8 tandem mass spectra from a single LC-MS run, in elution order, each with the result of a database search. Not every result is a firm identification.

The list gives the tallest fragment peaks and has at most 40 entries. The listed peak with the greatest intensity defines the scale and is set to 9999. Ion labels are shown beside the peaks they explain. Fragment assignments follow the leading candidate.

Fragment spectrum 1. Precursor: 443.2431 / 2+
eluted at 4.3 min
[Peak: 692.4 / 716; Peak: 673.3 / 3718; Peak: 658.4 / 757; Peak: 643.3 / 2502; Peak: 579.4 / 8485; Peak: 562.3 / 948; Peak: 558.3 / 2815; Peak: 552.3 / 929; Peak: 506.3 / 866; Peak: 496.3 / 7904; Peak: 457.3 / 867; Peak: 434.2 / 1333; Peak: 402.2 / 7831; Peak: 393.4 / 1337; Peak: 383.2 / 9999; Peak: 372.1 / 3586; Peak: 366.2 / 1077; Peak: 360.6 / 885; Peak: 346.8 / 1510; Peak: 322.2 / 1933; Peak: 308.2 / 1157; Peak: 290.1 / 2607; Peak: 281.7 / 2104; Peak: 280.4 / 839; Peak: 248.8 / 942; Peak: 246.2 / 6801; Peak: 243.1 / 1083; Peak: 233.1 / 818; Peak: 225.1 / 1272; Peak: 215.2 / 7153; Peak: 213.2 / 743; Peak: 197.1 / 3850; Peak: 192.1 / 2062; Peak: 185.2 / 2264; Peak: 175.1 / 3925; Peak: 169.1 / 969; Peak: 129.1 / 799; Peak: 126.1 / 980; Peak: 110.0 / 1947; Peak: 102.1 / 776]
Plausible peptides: no reliable match

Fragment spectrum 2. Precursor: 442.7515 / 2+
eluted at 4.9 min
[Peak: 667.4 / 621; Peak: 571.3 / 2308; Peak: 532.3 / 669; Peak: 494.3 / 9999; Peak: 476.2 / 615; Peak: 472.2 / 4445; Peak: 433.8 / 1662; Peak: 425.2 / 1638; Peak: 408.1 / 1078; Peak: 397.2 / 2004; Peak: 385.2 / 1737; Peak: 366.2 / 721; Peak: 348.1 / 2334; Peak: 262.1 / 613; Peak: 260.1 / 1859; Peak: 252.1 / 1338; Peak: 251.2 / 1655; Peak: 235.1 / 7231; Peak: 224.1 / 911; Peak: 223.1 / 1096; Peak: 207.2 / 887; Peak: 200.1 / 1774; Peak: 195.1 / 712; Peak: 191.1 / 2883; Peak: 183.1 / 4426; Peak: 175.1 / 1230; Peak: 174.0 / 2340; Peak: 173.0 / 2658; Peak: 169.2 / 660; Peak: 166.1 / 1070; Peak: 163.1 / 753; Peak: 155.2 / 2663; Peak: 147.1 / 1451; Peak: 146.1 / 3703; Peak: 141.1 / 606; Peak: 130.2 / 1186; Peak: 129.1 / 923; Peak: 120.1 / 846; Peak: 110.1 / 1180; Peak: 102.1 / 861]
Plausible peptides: no confident match

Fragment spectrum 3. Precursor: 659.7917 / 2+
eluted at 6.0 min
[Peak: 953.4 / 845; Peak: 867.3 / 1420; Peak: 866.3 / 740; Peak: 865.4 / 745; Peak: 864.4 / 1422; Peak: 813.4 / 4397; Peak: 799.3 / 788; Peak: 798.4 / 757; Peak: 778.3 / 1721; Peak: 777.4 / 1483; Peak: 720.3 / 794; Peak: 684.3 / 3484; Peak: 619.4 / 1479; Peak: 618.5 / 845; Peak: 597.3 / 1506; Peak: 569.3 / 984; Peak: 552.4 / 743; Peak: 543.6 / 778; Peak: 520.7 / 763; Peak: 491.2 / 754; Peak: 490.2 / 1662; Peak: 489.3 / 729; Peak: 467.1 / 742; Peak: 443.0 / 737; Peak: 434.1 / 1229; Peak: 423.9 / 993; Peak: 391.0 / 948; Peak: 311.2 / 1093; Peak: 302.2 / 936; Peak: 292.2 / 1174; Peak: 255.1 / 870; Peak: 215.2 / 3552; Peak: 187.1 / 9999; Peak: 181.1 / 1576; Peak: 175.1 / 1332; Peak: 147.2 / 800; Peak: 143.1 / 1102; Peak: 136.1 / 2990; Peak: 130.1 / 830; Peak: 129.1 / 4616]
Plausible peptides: no confident match

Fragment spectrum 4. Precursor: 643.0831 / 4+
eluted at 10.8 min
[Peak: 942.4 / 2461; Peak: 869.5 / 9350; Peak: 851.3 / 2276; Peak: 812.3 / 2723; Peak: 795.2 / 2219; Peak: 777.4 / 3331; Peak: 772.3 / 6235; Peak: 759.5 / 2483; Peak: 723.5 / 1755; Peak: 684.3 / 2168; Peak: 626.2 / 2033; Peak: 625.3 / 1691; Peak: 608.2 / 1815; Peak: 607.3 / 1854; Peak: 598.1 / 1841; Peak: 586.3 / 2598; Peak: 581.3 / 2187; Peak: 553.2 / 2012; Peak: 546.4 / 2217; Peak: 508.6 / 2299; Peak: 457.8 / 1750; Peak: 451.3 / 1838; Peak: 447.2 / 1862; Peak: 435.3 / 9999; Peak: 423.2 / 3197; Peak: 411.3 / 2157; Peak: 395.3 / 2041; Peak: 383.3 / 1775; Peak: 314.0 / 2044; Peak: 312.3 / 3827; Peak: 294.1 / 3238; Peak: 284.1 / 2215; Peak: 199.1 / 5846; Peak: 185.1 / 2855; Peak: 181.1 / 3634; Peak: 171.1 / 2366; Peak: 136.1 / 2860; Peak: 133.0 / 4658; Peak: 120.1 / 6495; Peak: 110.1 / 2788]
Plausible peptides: unknown

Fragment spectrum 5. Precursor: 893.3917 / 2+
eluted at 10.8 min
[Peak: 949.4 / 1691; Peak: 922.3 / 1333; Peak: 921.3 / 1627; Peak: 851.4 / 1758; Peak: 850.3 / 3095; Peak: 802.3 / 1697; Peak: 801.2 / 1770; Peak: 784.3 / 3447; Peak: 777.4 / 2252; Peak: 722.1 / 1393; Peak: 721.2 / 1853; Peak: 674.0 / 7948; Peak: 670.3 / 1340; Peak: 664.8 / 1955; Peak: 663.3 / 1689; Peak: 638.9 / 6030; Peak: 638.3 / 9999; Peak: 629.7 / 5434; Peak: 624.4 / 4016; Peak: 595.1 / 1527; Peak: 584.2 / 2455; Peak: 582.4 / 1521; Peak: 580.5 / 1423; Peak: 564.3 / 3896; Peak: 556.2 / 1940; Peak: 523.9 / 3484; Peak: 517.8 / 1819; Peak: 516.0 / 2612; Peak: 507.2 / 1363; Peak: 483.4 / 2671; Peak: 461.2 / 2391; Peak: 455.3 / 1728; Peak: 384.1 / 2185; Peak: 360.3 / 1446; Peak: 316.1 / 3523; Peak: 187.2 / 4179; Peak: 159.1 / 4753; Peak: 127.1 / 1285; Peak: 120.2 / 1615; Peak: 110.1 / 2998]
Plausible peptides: unknown

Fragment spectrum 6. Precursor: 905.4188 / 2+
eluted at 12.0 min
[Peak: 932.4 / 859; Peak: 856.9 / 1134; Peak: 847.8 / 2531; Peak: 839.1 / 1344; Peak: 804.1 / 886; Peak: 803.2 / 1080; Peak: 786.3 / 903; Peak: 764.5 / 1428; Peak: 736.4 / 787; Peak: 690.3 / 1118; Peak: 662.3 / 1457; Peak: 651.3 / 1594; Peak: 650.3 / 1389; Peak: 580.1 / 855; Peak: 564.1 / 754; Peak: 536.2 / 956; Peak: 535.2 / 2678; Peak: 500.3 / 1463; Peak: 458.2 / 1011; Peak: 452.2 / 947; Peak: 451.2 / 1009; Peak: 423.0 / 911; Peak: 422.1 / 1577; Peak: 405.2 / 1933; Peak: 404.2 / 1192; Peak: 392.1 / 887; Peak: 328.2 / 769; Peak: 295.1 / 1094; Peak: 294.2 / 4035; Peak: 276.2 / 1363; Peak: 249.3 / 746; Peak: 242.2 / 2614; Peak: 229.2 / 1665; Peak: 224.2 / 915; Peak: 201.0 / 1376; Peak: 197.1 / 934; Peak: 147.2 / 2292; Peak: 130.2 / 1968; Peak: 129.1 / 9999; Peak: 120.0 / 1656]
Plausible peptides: no confident match

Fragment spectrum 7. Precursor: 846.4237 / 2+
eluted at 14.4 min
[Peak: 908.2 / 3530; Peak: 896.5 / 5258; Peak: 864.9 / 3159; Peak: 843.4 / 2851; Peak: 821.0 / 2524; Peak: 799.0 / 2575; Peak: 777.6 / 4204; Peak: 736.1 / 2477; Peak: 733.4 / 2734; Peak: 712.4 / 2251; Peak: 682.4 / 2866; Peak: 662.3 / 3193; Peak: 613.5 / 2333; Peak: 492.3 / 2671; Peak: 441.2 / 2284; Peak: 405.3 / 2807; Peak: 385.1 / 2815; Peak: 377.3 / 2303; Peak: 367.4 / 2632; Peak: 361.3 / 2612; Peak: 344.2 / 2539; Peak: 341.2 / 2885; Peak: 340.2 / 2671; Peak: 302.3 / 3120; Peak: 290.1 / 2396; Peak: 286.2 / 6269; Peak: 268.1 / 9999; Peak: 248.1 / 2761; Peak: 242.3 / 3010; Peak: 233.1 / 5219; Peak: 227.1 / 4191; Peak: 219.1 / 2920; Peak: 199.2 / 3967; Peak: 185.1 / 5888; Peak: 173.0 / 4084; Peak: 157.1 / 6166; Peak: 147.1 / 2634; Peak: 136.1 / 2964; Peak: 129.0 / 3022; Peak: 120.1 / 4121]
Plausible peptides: no peptide assigned

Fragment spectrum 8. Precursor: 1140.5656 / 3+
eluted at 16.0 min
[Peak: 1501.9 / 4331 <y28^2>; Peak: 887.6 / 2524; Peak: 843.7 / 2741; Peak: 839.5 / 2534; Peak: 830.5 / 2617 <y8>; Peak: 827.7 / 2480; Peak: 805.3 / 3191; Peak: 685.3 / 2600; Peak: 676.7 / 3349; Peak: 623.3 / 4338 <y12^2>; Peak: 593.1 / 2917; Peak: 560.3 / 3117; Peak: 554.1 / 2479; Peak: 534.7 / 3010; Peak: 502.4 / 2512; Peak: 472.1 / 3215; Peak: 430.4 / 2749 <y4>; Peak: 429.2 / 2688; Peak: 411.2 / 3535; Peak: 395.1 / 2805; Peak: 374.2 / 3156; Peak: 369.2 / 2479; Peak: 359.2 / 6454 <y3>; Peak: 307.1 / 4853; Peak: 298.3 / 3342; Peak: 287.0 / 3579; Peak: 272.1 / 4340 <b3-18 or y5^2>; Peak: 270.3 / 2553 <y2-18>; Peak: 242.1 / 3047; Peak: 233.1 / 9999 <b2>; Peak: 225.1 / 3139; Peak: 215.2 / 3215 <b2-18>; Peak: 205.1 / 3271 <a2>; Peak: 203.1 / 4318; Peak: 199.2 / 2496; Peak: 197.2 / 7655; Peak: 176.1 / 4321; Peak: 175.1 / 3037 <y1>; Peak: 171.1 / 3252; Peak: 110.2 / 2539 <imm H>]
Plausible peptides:
#1 MTGQPTITFPISHSM[Oxidation]LDEDGTSLNSSILAALR (good)
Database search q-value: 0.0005

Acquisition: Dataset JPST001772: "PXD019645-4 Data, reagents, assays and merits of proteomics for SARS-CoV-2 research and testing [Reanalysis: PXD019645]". Protein cleavage by trypsin. These spectra were measured on Orbitrap Fusion Lumos. Fragment m/z values are accurate only to about 0.5.